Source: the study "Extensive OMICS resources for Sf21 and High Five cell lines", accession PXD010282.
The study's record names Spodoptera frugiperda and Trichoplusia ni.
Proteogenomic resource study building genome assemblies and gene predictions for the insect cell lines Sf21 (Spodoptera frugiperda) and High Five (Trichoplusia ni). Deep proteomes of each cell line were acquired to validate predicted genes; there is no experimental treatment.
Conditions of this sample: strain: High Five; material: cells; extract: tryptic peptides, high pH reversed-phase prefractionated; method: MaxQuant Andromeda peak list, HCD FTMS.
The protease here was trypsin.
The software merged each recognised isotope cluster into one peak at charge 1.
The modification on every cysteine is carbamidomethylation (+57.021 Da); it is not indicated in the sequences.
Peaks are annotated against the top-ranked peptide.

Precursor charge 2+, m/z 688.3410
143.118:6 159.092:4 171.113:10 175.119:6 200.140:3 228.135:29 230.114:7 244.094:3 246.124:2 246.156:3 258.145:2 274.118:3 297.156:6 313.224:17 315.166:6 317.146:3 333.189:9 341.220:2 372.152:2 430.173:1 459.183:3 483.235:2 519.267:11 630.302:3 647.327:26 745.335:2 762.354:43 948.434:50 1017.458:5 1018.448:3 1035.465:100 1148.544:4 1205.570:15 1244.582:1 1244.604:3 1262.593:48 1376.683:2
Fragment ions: {"y1 +R": 175.119, "y2 +A": 246.156, "y3 +S": 333.189, "y4 +W": 519.267, "y5 +Q": 647.327, "y6 +D": 762.354, "y7 +W": 948.434, "y8 +S": 1035.465, "y9 +L": 1148.544, "y10 +G": 1205.570, "y11 +G": 1262.593, "b2 +IG": 171.113, "b3 +G": 228.135, "b4 +L": 341.220, "y5-NH3": 630.302, "y8-H2O": 1017.458, "y8-NH3": 1018.448, "y11-H2O": 1244.582, "a2": 143.118, "a3": 200.140, "a4": 313.224, "internal DQ": 244.094, "internal SW-CO": 246.124, "internal GLS": 258.145, "internal SW": 274.118, "internal GGLS": 315.166, "internal WDQ": 430.173, "Imm-W": 159.092}
Suggested sequence: IGGLSWDQWSAR
Conf.: confident
PTMs: none
Formula: C62H90N18O18
Calculated monoisotopic mass: 1374.6680 Da
Precursor error: -0.4 ppm
Explained intensity: 93%
Backbone bonds with an ion: 11 of 11
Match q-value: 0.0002
Protein match: Longitudinals lacking protein-like (LOC113508490, A0A7E5X4S4)
Precursor neutral mass: 1374.667 Da